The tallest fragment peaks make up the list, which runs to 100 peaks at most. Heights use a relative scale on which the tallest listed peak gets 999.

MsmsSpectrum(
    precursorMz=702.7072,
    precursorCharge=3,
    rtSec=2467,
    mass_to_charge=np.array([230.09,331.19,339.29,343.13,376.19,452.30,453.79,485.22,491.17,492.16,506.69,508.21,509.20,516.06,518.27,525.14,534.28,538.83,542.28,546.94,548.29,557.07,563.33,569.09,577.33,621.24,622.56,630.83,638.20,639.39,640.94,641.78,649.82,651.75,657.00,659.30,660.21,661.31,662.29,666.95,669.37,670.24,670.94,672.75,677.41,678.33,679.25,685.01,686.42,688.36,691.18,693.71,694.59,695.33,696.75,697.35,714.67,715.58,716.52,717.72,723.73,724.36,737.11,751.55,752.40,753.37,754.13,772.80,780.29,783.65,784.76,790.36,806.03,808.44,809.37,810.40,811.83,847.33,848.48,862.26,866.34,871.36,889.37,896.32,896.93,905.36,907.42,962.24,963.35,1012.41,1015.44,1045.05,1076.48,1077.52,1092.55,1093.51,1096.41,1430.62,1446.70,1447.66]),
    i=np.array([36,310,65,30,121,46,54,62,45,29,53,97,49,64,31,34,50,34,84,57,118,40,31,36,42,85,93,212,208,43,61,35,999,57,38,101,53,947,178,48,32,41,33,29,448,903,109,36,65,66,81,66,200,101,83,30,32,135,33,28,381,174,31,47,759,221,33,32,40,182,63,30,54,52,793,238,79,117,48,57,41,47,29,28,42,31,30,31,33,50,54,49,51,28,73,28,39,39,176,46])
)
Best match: [TMT6plex]-GPTGPIGPP[Oxidation]GP[Oxidation]AGQP[Oxidation]GDK[TMT6plex] (unlikely, 25%); [TMT6plex]-GPTGPIGP[Oxidation]P[Oxidation]GPAGQP[Oxidation]GDK[TMT6plex] (unlikely, 10%)
The fragments leave the site open.
Measured neutral mass: 2105.100 Da
Peak labels for the first candidate: y4++ (331.19); y1+ (376.19); b3+ (485.22); y2+ (491.17); b10++ (538.83); b4+ (542.28); y3+ (548.29); b5-H2O+ (621.24); b12++ (630.83); y11++ (649.82); b13++ (659.30); y4+ (661.31); y4+ isotope (662.29); y12++ (678.33); parent-H2O+++ (696.75); b14++ (723.73); a6+ (724.36); b6+ (752.40); b6+ isotope (753.37); b16++ (808.44); b7+ (809.37); b7+ isotope (810.40); b10+ (1076.48); b10+ isotope (1077.52)

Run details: The biological source of the sample is Homo sapiens. Protein cleavage by trypsin. Tandem mass spectra were obtained on Orbitrap Fusion by means of CID fragmentation. Fragment m/z values are accurate only to about 0.5.